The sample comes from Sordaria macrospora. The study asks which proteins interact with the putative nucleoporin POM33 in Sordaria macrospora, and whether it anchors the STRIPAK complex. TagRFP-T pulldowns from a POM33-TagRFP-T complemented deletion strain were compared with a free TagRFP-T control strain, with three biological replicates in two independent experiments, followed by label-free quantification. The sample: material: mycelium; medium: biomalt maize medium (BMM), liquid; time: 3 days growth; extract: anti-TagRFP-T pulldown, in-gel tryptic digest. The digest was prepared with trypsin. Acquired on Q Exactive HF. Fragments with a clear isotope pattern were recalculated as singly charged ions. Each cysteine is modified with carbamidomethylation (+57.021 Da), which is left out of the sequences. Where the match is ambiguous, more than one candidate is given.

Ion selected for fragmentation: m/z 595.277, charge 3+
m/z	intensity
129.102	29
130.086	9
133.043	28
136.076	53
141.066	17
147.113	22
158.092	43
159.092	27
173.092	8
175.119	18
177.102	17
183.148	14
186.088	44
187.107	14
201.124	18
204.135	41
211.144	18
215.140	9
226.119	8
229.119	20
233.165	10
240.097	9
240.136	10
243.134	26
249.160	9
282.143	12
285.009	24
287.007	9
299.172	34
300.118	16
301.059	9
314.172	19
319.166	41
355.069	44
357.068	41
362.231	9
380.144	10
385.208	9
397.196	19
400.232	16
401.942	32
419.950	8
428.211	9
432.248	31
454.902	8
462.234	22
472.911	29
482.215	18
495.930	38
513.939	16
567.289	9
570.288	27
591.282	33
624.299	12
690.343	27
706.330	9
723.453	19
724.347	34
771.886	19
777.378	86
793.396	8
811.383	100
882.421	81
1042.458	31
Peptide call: NALEAAATCASEYLDGK - 0.99
Modified residues: only the fixed ones; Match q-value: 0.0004; Source protein: Pyruvate decarboxylase (SMACR_03633, A0A8S9A2M8); Residues: 43-59; Protein's organism: Sordaria macrospora; Residues the ladder does not order: N1-A2, A7-T8, E12-Y13
Peaks accounted for: 811.383 is y7 | 882.421 is y8 | 136.076 is imm. Y | 186.088 is b2 | 158.092 is a2 | 319.166 is y3 | 204.135 is y2 | 299.172 is b3 | 724.347 is y6 | 1042.458 is y9 | 432.248 is y4 | 129.102 is y1-H2O | 133.043 is imm. C(cam) | 570.288 is b6 | 243.134 is internal LE | 147.113 is y1 | 229.119 is internal LD | 314.172 is internal ALE | 397.196 is y7-H2O^2+ | 201.124 is internal LD-CO | 187.107 is y2-NH3 | 282.143 is b3-NH3 | 624.299 is b7-NH3 | 380.144 is internal SEY | 130.086 is y1-NH3 | 385.208 is internal ALEA | 428.211 is b4 | 215.140 is internal LE-CO | 173.092 is internal AT